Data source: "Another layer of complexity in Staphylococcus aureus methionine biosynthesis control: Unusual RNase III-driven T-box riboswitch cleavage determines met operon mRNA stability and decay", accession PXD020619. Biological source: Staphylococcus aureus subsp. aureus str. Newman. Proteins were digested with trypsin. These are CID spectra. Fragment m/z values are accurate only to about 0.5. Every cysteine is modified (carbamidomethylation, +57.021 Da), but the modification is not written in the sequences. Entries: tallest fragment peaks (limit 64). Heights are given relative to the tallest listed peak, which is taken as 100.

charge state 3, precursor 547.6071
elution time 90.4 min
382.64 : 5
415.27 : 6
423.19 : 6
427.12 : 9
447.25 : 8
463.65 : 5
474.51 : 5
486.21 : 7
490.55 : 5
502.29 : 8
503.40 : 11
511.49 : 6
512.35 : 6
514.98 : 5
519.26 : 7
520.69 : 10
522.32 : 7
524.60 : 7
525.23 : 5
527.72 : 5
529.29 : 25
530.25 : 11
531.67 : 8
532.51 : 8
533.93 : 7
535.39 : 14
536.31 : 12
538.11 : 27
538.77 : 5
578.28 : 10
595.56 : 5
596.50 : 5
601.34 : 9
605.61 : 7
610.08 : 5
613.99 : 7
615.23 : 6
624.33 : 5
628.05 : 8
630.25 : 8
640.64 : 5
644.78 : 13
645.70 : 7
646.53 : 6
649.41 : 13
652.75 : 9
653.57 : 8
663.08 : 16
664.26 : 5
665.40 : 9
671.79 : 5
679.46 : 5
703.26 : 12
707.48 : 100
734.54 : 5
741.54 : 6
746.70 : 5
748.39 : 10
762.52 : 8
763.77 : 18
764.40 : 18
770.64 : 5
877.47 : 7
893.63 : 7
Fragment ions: 415.27 y_3 | 486.21 y_4 | 520.69 b_9++ | 578.28 b_10++ | 601.34 y_5 | 665.40 b_6 | 748.39 y_6 | 764.40 b_7 | 877.47 y_7
Assignment: K[Label:13C(6)15N(2)]QDGDLVEFDAMVR[Label:13C(6)15N(4)], probability 0.99
PTMs: a heavy SILAC label on K1 and a heavy SILAC label on R14 | Share of listed intensity explained: 14% | Bond coverage: 6 of 13 | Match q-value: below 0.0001 | Protein: Aconitate hydratase A (acnA, P63433) | Protein positions: 862-875 | Protein's organism: Staphylococcus aureus | Precursor neutral mass: 1639.799 Da